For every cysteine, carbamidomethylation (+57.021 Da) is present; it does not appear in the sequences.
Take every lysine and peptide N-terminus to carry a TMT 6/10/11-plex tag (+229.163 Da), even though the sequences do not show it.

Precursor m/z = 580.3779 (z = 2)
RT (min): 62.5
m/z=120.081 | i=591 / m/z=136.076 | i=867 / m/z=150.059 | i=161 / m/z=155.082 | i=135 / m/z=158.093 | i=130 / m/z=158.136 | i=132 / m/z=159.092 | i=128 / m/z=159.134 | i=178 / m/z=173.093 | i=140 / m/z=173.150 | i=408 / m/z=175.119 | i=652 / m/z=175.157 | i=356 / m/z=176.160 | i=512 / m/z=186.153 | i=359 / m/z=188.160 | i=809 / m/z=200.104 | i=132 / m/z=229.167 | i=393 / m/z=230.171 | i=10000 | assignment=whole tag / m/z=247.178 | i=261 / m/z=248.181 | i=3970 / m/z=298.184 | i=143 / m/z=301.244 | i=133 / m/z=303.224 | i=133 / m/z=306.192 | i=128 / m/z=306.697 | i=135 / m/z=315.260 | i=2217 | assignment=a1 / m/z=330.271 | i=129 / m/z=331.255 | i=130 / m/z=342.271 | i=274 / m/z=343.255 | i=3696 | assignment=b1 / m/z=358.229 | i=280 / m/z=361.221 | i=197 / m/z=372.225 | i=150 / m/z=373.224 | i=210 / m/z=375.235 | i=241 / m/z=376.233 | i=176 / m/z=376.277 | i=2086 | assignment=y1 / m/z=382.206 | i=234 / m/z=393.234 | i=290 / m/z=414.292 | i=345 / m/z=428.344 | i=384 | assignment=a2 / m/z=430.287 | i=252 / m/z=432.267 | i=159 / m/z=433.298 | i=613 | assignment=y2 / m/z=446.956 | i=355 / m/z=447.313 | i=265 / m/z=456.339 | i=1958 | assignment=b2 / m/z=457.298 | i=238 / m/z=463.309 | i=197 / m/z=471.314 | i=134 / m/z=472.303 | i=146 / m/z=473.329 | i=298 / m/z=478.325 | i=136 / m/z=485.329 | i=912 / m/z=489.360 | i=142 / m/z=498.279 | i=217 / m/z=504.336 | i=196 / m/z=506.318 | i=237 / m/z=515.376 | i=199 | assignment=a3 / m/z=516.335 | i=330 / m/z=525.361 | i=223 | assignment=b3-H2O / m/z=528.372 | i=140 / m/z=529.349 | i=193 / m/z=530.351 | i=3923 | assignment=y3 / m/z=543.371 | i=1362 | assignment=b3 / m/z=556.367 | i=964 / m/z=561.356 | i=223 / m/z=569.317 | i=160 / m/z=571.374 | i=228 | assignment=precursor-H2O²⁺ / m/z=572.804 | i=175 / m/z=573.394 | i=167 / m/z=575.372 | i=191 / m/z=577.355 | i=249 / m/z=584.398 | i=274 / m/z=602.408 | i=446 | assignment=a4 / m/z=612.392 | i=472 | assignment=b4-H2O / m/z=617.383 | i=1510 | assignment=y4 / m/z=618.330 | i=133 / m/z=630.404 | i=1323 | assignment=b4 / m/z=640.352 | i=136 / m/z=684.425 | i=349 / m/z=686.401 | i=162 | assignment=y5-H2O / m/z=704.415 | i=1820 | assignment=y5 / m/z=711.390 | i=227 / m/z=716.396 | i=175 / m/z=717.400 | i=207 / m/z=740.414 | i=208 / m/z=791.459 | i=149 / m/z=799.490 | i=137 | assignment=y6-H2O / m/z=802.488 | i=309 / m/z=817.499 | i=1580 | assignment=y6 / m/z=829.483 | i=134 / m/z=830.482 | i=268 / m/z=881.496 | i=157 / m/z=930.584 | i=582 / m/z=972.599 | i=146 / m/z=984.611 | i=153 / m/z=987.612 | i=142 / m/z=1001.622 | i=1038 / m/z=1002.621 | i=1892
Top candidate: LLSSPGK
Estimated confidence: 0.99
Other contenders: none
Calculated mass: 1158.7378 Da | Mass error: +3.0 ppm | Explained intensity: 56% | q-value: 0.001 | Protein's organism: Mus musculus | Neutral mass: 1158.741 Da

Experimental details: The specimen is from Mus musculus. The sample: material: spinal cord, Triton X-100 insoluble fraction; extract: 0.5% Triton X-100 insoluble fraction. Proteins were cut into peptides with trypsin. Instrument used: Orbitrap Fusion Lumos.